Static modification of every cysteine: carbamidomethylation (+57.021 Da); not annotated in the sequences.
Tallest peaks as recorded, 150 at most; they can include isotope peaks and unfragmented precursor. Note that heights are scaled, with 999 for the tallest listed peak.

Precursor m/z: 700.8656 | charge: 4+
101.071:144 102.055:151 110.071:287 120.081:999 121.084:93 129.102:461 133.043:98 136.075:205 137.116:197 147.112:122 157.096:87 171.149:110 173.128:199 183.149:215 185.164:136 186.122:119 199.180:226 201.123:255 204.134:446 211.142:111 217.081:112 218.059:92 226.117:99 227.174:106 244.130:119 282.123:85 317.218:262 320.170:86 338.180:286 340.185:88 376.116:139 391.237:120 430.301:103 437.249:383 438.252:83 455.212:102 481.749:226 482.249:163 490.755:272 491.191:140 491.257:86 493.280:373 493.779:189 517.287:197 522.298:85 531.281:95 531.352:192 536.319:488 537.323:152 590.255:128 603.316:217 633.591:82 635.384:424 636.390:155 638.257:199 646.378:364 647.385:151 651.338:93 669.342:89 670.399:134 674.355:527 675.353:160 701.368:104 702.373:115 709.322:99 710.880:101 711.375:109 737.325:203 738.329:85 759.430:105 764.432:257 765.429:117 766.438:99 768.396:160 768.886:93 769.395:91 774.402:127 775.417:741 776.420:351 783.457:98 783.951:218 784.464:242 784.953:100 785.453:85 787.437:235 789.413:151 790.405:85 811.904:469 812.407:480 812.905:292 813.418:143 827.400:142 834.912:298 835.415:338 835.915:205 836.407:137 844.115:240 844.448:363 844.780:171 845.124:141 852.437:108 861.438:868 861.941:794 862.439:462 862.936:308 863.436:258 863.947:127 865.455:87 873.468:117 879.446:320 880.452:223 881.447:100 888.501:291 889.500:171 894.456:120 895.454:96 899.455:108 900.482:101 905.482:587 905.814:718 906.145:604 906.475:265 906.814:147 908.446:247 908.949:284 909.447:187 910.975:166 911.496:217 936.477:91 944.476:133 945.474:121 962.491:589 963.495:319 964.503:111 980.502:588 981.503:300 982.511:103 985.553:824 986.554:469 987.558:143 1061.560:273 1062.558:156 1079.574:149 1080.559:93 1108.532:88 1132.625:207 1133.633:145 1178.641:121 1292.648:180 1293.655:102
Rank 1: ISHVVVEDTVVSDKCFPLEDTLLGK (confidence 99%)
Chemical formula: C124H202N30O41S | Matched intensity: 67% | Cleavages seen: 23 of 24 | From protein: Wings apart-like protein homolog (WAPL, Q7Z5K2) | Residues: 119-143 | Observed mass: 2799.433 Da
Peak annotations: 147.112 y1 +K | 204.134 y2 +G | 317.218 y3 +L | 430.301 y4 +L | 531.352 y5 +T | 646.378 y6 +D | 775.417 y7 +E | 888.501 y8 +L | 985.553 y9 +P | 493.280 y9++ | 1132.625 y10 +F | 1292.648 y11 +C | 710.880 y12++ +K | 768.396 y13++ +D | 811.904 y14++ +S | 861.438 y15++ +V | 910.975 y16++ +V | 201.123 b2 +IS | 338.180 b3 +H | 437.249 b4 +V | 536.319 b5 +V | 635.384 b6 +V | 764.432 b7 +E | 879.446 b8 +D | 980.502 b9 +T | 490.755 b9++ | 1079.574 b10 +V | 1178.641 b11 +V | 834.912 b15++ | 908.446 b16++ +F | 129.102 y1-H2O | 186.122 y2-H2O | 852.437 y15-H2O++ | 320.170 b3-H2O | 962.491 b9-H2O | 481.749 b9-H2O++ | 1061.560 b10-H2O | 531.281 b10-H2O++ | 173.128 a2 | 183.149 PL-CO internal | 199.180 LL-CO internal | 211.142 PL internal | 217.081 DT internal | 227.174 LL internal | 244.130 DK internal | 340.185 PLE internal | 455.212 PLED internal | 491.191 SDKC internal | 669.342 PLEDTL internal | 102.055 imm(E) | 110.071 imm(H) | 120.081 imm(F) | 133.043 imm(C(cam)) | 121.084 imm(F) M+1 | 438.252 b4 M+1 | 482.249 b9-H2O++ M+1 | 491.257 b9++ M+1 | 493.779 y9++ M+1 | 537.323 b5 M+1 | 636.390 b6 M+1 | 647.385 y6 M+1 | 765.429 b7 M+1 | 766.438 b7 M+2 | 776.420 y7 M+1 | 812.407 y14++ M+1 | 812.905 y14++ M+2 | 835.415 b15++ M+1 | 835.915 b15++ M+2 | 861.941 y15++ M+1 | 862.439 y15++ M+2 | 862.936 y15++ M+3 | 880.452 b8 M+1 | 889.500 y8 M+1 | 908.949 b16++ M+1 | 909.447 b16++ M+2 | 963.495 b9-H2O M+1 | 964.503 b9-H2O M+2 | 981.503 b9 M+1 | 982.511 b9 M+2 | 986.554 y9 M+1 | 987.558 y9 M+2 | 1062.558 b10-H2O M+1 | 1133.633 y10 M+1 | 1293.655 y11 M+1

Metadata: Biological source: Homo sapiens. Conditions of this sample: extract: whole proteome; method: triplex SILAC (light/medium/heavy), basic reversed-phase fractionation, Q Exactive; silac mix: light lenalidomide 1 uM, medium lenalidomide 10 uM, heavy DMSO; fraction: 10. The peptides result from digestion with trypsin. How were the ions fragmented? By HCD.